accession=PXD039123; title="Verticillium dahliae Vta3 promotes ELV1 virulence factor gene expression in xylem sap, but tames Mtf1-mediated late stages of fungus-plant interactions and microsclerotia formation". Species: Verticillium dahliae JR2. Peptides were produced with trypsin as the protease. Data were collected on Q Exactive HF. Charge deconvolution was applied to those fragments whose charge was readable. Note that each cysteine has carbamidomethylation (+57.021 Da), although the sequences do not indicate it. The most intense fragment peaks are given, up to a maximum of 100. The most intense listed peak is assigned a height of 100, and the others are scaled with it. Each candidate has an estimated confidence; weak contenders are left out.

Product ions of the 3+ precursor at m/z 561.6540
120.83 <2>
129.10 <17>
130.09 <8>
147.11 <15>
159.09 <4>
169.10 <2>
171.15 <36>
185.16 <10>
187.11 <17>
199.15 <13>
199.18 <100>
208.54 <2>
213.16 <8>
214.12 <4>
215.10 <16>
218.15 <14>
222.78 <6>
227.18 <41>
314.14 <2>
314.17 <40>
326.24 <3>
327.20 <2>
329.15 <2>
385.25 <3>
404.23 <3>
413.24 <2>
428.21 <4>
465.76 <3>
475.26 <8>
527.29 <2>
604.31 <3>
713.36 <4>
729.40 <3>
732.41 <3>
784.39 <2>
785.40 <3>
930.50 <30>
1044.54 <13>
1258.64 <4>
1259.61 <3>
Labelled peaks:
m/z 147.11: y1
m/z 218.15: y2
m/z 404.23: y3
m/z 475.26: y4
m/z 604.31: y5
m/z 732.41: y6
m/z 930.50: y8
m/z 465.76: y8 2+
m/z 1044.54: y9
m/z 1258.64: y11
m/z 227.18: b2
m/z 326.24: b3
m/z 129.10: y1-H2O
m/z 130.09: y1-NH3
m/z 199.18: a2
m/z 185.16: internal IV-CO
m/z 187.11: internal VD-CO
m/z 213.16: internal IV
m/z 214.12: internal VN
m/z 215.10: internal VD
m/z 314.17: internal VVD
m/z 327.20: internal PTK
m/z 329.15: internal DVN
m/z 413.24: internal VVDV
m/z 428.21: internal VDVN
m/z 713.36: internal PTKEAW
m/z 159.09: Imm-W
Likeliest peptide: IIVVDVNPTKEAWAK - 0.99
Modified residues: none | Formula: C78H127N19O22 | Matched intensity: 83% | Bonds covered: 11 of 14 | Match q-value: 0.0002 | From protein: S-(hydroxymethyl)glutathione dehydrogenase (BJF96_g2652, A0A2J8FS23) | Position in protein: 222-236 | Organism: Verticillium dahliae | Order taken from the database: D5-V6, P8-T9